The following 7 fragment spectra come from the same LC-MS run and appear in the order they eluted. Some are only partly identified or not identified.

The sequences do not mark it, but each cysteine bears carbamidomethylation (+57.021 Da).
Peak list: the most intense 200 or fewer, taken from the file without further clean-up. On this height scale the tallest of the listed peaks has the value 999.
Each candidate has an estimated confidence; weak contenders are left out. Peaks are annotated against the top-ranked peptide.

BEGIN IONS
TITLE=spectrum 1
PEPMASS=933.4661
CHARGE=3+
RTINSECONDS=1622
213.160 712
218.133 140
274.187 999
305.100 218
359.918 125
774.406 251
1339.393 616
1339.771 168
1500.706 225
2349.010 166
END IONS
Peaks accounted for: 213.160 b2, 274.187 y2, 774.406 y8, 1500.706 y15
First choice: LVVGDSNSGDQPKPSDTPTQGTVGADVR picked at isotope +1
Confidence in the match: about even

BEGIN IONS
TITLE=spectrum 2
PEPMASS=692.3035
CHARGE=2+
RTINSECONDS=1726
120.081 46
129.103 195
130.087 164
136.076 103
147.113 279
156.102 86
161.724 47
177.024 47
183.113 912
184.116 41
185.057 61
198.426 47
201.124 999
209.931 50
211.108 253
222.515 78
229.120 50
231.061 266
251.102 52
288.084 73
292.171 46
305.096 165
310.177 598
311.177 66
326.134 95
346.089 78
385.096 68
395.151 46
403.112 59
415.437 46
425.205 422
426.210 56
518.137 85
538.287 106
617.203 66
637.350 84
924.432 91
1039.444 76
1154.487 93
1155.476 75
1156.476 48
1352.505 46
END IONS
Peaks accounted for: 129.103 y1-H2O, 130.087 y1-NH3, 136.076 imm(Y), 147.113 y1, 201.124 a2, 211.108 b2-H2O, 229.120 b2, 231.061 int. DD, 288.084 int. DDG, 310.177 y2, 326.134 b3-H2O, 346.089 int. DDD, 403.112 int. DDDG, 425.205 y3, 426.210 y3+i, 538.287 y4, 637.350 y5, 924.432 y8, 1039.444 y9, 1154.487 y10
First choice: EVDDDGDVIDYK picked at isotope +1
Confidence in the match: almost certain
Theoretical neutral mass: 1381.5885 Da
Explained intensity: 65%
Organism: Sordaria macrospora

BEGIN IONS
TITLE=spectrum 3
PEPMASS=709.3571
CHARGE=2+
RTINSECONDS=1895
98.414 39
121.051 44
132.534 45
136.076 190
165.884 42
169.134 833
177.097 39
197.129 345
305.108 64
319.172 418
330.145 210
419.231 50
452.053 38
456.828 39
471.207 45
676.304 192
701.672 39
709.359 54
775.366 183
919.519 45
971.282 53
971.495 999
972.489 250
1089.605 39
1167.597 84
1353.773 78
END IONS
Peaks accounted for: 136.076 imm(Y), 169.134 int. PV-CO, 197.129 int. PV, 319.172 y3, 330.145 b3-H2O, 676.304 y7, 709.359 prec(2+), 775.366 y8, 971.495 y10, 1167.597 y12
First choice: YSPVPVVNAGN[+0.9840]GSR
Confidence in the match: highly likely
Theoretical neutral mass: 1416.6997 Da
Error: -0.1 ppm
Explained intensity: 79%
Organism: Sordaria macrospora

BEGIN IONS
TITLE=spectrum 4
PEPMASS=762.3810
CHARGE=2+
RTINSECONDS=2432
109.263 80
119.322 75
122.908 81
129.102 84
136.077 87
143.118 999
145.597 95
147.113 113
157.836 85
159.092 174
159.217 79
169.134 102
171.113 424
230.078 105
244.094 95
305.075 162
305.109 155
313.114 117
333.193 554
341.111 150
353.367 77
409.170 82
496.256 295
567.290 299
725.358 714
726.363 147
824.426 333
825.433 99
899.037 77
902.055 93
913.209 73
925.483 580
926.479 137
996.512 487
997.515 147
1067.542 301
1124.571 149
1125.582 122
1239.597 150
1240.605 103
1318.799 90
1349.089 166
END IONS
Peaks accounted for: 129.102 y1-H2O, 136.077 imm(Y), 143.118 a2, 147.113 y1, 159.092 imm(W), 171.113 b2, 230.078 int. NN[+0.9840], 244.094 int. N[+0.9840]GA, 333.193 y2, 496.256 y3, 567.290 y4, 725.358 y6, 726.363 y6+i, 824.426 y7, 825.433 y7+i, 925.483 y8, 926.479 y8+i, 996.512 y9, 997.515 y9+i, 1067.542 y10, 1124.571 y11, 1125.582 y11+i, 1239.597 y12, 1240.605 y12+i
First choice: GLNN[+0.9840]GAATVGTAYWK
Confidence in the match: highly likely
Theoretical neutral mass: 1522.7416 Da
Error: +3.8 ppm
Explained intensity: 78%
Organism: Sordaria macrospora

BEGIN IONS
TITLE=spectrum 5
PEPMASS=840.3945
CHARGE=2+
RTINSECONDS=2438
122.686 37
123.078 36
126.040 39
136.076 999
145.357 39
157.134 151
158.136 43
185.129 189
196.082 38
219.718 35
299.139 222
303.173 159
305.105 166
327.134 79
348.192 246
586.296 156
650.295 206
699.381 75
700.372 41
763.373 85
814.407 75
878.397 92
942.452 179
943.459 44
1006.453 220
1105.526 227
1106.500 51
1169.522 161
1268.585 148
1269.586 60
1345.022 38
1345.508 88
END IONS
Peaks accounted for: 136.076 imm(Y), 157.134 a2, 158.136 a2+i, 185.129 b2, 299.139 int. YY-CO, 303.173 y2, 327.134 int. YY, 348.192 b3, 586.296 y5-CH4SO, 650.295 y5, 763.373 y6, 814.407 y7-CH4SO, 878.397 y7, 1006.453 y8, 1105.526 y9-CH4SO, 1169.522 y9, 1268.585 y10-CH4SO, 1269.586 y10-CH4SO+i
First choice: ALYYYQDIAEM[+15.9949]QR
Confidence in the match: almost certain
Theoretical neutral mass: 1678.7661 Da
Error: +5.0 ppm
Explained intensity: 80%
Organism: Sordaria macrospora

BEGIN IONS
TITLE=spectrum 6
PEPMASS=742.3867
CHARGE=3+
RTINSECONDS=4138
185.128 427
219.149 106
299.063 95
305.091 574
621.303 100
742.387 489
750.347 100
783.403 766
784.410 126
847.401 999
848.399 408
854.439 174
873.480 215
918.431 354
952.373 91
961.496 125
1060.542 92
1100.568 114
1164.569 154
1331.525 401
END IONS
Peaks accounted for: 185.128 b2, 621.303 y5, 750.347 y6, 783.403 y7-CH4SO, 784.410 y7-CH4SO+i, 847.401 y7, 848.399 y7+i, 854.439 y8-CH4SO, 918.431 y8, 961.496 b10, 1100.568 y10-CH4SO, 1164.569 y10
First choice: LAAYSAAAELVFVAPETM[+15.9949]TPR picked at isotope +1
Confidence in the match: highly likely
Theoretical neutral mass: 2223.1246 Da
Explained intensity: 65%
Organism: Sordaria macrospora

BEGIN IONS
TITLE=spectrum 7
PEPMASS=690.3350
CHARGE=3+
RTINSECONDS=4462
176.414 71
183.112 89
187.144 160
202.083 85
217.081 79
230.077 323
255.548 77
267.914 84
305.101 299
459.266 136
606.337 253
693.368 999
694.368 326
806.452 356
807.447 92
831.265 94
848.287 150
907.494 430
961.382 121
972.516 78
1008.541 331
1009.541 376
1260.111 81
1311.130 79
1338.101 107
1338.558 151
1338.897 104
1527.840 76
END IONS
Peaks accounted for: 202.083 a2, 217.081 int. DT, 230.077 b2, 459.266 y4, 606.337 y5, 693.368 y6, 694.368 y6+i, 806.452 y7, 831.265 b8-NH3, 848.287 b8, 907.494 y8, 961.382 b9, 1008.541 y9, 1009.541 y9+i
First choice: NDDTDTDALVTTISFNLGR picked at isotope +1
Confidence in the match: almost certain
Theoretical neutral mass: 2066.9756 Da
Explained intensity: 72%
Organism: Sordaria macrospora

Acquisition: The biological source of the sample is Sordaria macrospora. The sample: genotype: wild type; medium: SWG medium. The peptides come from proteins digested with trypsin. Acquisition details: instrument Q Exactive HF, fragmentation HCD.